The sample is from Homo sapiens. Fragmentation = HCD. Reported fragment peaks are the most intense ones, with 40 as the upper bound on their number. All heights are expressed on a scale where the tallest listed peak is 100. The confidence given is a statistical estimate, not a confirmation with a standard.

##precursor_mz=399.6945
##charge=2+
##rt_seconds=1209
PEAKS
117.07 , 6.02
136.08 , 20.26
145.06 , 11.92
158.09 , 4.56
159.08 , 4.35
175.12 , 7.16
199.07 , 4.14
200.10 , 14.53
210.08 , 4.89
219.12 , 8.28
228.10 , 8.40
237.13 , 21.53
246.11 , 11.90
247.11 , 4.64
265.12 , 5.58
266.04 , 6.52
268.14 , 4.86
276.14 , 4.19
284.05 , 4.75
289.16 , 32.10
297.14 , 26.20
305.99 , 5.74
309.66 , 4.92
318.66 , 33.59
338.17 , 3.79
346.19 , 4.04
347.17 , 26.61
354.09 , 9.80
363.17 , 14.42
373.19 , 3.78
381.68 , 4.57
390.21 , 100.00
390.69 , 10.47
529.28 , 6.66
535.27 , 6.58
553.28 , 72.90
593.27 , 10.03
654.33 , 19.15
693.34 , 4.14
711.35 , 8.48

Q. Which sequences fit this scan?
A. {"SGTYTGGR": "99%"}

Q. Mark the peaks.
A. y1 175.12, y3 289.16, y4 390.21, y5 553.28, y6 654.33, y7 711.35, b2 145.06, b3 246.11, y1-NH3 158.09, y4-NH3 373.19, y5-H2O 535.27, y5-H2O^2 268.14, y6-H2O^2 318.66, y7-H2O 693.34, y7-H2O^2 347.17, b3-H2O 228.10, a2 117.07, p-H2O^2 390.69, int. GT 159.08, int. TY-CO 237.13, int. TY-H2O 247.11, int. TY 265.12, Y immonium 136.08

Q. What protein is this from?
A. Protein-glutamine gamma-glutamyltransferase E (TGM3, Q08188), residues 238 to 245.